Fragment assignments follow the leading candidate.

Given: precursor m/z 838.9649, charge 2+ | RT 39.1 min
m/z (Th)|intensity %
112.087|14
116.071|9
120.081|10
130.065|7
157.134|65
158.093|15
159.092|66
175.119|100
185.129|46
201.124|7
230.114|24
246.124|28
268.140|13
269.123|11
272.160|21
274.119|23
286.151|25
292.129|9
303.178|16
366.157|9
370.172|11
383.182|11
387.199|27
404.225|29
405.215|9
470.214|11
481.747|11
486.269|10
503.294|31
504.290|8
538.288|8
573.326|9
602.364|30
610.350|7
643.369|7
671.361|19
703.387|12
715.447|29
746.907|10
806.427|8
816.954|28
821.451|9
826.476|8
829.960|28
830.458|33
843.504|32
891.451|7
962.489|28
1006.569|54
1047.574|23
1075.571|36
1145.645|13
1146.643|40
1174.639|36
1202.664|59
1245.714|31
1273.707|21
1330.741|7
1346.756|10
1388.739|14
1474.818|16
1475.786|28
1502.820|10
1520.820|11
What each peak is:
112.087,imm. R-17
157.134,a2
158.093,y1-17
159.092,imm. W
175.119,y1
185.129,b2
201.124,int(LS)
230.114,int(TQ)
246.124,int(SW-28)
272.160,b3
274.119,int(SW)
286.151,y2-17
292.129,int(YQ)
303.178,y2
387.199,y3-17
404.225,y3
405.215,int(YQL)
481.747,b8(2+)
486.269,y4-17
503.294,y4
538.288,b9(2+)
573.326,y9-17(2+)
602.364,y5
610.350,y10(2+)
643.369,a6
671.361,b6
703.387,y11(2+)
715.447,y6
746.907,y12(2+)
826.476,y7-17
829.960,precursor-18(2+)
830.458,precursor-17(2+)
843.504,y7
962.489,b8
1006.569,y8
1047.574,a9
1075.571,b9
1145.645,y9-17
1146.643,a10
1174.639,b10
1202.664,y10-17
1245.714,a11
1273.707,b11
1388.739,y11-17
1474.818,a13
1475.786,y12-17
1502.820,b13
Suggested sequence: ALSWGRYQLVVTQR [very strong, 99%]
Bonds covered: 11 of 13
Neutral mass: 1675.915 Da

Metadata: The sample: run type: standard. The fragmentation method was HCD. Sample: chemically synthesised peptides.